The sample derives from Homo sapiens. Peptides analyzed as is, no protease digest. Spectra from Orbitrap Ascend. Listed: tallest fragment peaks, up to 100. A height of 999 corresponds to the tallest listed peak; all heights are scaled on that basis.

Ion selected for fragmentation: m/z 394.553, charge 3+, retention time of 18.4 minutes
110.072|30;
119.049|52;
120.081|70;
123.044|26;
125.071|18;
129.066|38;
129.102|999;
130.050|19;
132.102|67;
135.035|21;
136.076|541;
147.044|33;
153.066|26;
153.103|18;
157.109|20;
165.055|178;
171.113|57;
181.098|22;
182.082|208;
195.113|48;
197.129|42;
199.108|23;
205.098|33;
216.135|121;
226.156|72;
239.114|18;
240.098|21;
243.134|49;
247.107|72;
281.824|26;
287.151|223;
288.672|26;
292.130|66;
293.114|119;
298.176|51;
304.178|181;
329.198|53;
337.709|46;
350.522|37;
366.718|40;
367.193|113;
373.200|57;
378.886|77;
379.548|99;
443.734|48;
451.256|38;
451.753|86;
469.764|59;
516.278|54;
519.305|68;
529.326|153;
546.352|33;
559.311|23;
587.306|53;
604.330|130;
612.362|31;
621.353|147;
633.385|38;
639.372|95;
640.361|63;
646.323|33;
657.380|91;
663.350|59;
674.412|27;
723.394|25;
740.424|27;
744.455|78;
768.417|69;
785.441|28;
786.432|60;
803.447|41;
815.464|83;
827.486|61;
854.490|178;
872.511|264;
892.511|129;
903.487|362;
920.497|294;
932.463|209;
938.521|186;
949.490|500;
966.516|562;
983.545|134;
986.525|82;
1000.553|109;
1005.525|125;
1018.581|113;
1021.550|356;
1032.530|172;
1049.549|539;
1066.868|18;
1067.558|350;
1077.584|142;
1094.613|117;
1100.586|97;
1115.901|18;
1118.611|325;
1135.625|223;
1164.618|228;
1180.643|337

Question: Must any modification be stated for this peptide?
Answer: The answer is no.

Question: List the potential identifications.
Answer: SKFRPKQQY
Probability: 99%

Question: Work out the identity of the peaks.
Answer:
- Imm-F, 120.081
- Imm-Y, 136.076
- y1, 182.082
- b2-NH3, 199.108
- b2, 216.135
- y2-H2O, 292.130
- y2-NH3, 293.114
- b4, 519.305
- internal-KFRP, 529.326
- y5-NH3, 646.323
- y5, 663.350
- b6, 744.455
- b7, 872.511
- y7-NH3, 949.490
- y7, 966.516
- b8-NH3, 983.545
- y8-NH3, 1077.584
- y8, 1094.613

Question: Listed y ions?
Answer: y1, y5, y7 and y8.

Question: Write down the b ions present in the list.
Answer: b2, b4, b6 and b7.

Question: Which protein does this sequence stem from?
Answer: Cap-specific mRNA (nucleoside-2'-O-)-methyltransferase 2 (CMTR2, Q8IYT2), residues 535 to 543.